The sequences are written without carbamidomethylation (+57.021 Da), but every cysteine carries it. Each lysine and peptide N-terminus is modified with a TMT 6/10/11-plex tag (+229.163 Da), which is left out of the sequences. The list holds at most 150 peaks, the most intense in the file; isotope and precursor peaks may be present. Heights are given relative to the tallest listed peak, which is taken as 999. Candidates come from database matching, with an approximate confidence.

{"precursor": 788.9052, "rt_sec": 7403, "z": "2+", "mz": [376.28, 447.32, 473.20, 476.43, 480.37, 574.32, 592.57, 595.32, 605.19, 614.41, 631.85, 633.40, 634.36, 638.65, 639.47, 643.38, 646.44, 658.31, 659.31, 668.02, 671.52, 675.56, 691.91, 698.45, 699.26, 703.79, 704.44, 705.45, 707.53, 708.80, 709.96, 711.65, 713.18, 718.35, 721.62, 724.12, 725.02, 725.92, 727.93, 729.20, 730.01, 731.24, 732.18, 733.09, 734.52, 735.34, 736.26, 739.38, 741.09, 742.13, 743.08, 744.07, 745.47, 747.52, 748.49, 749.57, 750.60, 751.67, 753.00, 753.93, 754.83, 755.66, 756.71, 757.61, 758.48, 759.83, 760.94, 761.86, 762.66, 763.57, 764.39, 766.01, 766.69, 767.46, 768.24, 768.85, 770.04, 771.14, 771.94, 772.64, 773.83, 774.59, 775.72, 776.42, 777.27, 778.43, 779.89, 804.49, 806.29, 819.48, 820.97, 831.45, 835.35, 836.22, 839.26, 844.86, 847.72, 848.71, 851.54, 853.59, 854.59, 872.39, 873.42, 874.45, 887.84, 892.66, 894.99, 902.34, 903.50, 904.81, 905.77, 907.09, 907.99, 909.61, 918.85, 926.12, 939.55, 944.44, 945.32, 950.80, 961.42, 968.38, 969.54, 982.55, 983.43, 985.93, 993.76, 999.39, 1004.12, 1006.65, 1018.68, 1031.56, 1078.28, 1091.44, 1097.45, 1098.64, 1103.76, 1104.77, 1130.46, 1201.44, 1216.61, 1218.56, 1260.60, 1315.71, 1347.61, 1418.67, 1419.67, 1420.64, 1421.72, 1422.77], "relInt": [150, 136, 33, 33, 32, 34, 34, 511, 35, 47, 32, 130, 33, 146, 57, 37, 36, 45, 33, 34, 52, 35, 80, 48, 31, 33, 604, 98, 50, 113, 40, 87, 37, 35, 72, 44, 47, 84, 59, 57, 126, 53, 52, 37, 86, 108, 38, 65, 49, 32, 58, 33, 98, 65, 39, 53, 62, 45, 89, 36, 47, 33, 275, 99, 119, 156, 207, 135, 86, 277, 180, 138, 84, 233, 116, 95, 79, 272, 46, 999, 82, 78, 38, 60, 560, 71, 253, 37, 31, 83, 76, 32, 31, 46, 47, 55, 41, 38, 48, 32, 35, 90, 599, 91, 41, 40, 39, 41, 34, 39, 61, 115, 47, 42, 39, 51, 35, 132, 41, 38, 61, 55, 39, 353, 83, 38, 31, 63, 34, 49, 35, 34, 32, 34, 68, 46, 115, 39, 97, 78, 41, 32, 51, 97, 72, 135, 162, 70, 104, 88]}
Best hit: SYDYDAWAK 0.99
Mods: only the fixed ones | Error: -1.0 ppm | Matched intensity: 26% | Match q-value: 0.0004 | Neutral mass: 1575.796 Da
Interpreted peaks: y1 = 376.28; y2 = 447.32; b2 = 480.37; b3 = 595.32; y3 = 633.40; y3 iso1 = 634.36; y4 = 704.44; y4 iso1 = 705.45; b4 = 758.48; p-H2O^2 = 779.89; y5 = 819.48; b5 = 873.42; b5 iso1 = 874.45; b6 = 944.44; b6 iso1 = 945.32; y6 = 982.55; y6 iso1 = 983.43; b7 = 1130.46; y8 = 1260.60

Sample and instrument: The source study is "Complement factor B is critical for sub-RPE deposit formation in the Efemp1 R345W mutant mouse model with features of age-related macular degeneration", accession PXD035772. The sample comes from Mus musculus. Cleaved with trypsin. Fragment spectra were generated by CID and measured on Orbitrap Fusion Lumos. Expect fragment mass errors of up to 0.5 m/z.